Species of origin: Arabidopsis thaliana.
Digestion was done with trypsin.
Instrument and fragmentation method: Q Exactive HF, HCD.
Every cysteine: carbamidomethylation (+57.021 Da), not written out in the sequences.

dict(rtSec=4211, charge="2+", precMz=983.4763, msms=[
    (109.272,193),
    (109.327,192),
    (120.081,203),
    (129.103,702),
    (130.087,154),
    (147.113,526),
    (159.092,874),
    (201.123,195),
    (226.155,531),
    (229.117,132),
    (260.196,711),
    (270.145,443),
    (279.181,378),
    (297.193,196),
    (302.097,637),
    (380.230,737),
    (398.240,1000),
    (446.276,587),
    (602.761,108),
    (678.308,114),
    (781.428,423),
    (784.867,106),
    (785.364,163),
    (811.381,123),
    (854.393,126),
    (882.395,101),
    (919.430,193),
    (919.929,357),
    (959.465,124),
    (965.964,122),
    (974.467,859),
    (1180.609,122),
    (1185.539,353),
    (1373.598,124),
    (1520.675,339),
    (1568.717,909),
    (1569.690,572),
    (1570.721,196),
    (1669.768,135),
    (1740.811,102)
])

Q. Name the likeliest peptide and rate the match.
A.
1) KPATPETEESDSTFWLK | 0.99

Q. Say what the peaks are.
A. 120.081 -> imm. F, 129.103 -> y1-H2O, 130.087 -> y1-NH3, 147.113 -> y1, 159.092 -> imm. W, 226.155 -> b2, 260.196 -> y2, 270.145 -> int. PAT, 279.181 -> b3-H2O, 297.193 -> b3, 380.230 -> b4-H2O, 398.240 -> b4, 446.276 -> y3, 678.308 -> b13-H2O^2, 781.428 -> y6, 784.867 -> y13^2, 785.364 -> y13^2 iso1, 919.430 -> y16^2, 919.929 -> y16^2 iso1, 974.467 -> p-H2O^2, 1185.539 -> b11, 1373.598 -> b13, 1520.675 -> b14, 1568.717 -> y13, 1669.768 -> y14, 1740.811 -> y15

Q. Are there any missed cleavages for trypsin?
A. No.